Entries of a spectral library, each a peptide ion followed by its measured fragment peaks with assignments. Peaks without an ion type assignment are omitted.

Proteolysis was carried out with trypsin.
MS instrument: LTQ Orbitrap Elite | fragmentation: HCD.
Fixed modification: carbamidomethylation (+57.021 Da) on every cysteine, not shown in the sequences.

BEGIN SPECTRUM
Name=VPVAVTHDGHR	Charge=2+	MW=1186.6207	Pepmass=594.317
Ion m/z & I & annotation \\
110.0712 & 264 & Imm-H \\
169.1336 & 832 & a2 \\
171.1129 & 64 & int. VA \\
175.1192 & 321 & y1 \\
197.1286 & 1000 & b2 \\
268.1657 & 579 & int. PVA \\
296.1964 & 166 & b3 \\
311.1472 & 78 & y5^2 \\
339.2386 & 223 & a4 \\
361.6706 & 140 & y6^2 \\
367.2341 & 496 & b4 \\
369.1994 & 708 & y3 \\
411.2042 & 66 & y7^2 \\
437.7198 & 48 & y8-18^2 \\
438.3056 & 64 & a5 \\
446.7232 & 322 & y8^2 \\
466.2162 & 80 & y4-18 \\
466.3020 & 70 & b5 \\
468.2828 & 58 & int. PVAVT \\
484.2264 & 573 & y4 \\
496.2566 & 176 & y9^2 \\
535.7776 & 90 & y10-18^2 \\
544.7838 & 943 & y10^2 \\
585.3167 & 48 & p-18^2 \\
621.2864 & 402 & y5 \\
704.3193 & 54 & y6-18 \\
722.3326 & 818 & y6 \\
821.4019 & 472 & y7 \\
874.4301 & 71 & y8-18 \\
875.4152 & 67 & y8-17 \\
892.4388 & 946 & y8 \\
991.5062 & 563 & y9 \\
1088.5583 & 162 & y10 \\
END SPECTRUM
Assignment confidence: very strong